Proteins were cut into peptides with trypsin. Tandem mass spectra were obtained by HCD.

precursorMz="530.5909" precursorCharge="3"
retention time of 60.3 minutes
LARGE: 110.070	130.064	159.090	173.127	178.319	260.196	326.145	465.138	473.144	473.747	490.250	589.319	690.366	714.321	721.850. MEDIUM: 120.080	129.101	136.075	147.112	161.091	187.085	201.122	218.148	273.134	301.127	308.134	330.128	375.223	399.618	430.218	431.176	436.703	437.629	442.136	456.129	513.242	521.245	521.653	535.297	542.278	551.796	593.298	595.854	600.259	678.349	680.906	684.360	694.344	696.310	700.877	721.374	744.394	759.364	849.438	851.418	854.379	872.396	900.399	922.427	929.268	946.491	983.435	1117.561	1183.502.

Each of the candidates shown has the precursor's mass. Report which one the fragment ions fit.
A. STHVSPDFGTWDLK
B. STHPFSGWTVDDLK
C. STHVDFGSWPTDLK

The peptide is STHPFSGWTVDDLK (B).

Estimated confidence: confident
Peak assignments:
mz,ion
690.366,y6
589.319,y5
159.090,imm. W
490.250,y4
714.321,b7
260.196,y2
110.070,imm. H
326.145,b3
120.080,imm. F
900.399,b8
696.310,b7-18
129.101,y1-18
147.112,y1
431.176,int TVDD
161.091,a2
375.223,y3
308.134,b3-18
330.128,int VDD
983.435,b9-18